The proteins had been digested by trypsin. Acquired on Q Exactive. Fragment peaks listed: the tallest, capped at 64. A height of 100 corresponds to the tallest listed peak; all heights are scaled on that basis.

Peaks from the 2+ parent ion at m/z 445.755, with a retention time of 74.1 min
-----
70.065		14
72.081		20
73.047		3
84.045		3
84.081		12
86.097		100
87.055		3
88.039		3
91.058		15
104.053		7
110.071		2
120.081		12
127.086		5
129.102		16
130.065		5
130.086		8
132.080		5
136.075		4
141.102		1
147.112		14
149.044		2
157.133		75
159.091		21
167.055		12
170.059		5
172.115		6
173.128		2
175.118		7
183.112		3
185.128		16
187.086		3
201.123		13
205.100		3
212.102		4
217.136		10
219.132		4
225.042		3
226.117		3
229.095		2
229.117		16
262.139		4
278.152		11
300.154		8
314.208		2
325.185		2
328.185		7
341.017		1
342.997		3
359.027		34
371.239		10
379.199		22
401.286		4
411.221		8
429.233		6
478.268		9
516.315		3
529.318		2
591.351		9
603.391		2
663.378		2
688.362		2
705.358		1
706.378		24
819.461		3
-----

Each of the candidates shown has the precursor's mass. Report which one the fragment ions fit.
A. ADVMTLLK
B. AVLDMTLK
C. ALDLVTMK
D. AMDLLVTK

C, sequence ALDLVTMK. Totals of matched b and y ions: 2 for A, 2 for B, 9 for C and 2 for D.

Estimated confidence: secure
Fragment matches: 147.11 y1, 278.15 y2, 379.20 y3, 478.27 y4, 591.35 y5, 706.38 y6, 819.46 y7, 185.13 b2, 300.15 b3, 129.10 y1-H2O, 130.09 y1-NH3, 688.36 y6-H2O, 157.13 a2, 173.13 int(VT-CO), 183.11 int(VT-H2O), 201.12 int(VT), 229.12 int(LD), 314.21 int(LVT), 328.19 int(DLV), 429.23 int(DLVT), 72.08 imm. V, 84.08 imm. K-NH3, 86.10 imm. L/I, 88.04 imm. D, 104.05 imm. M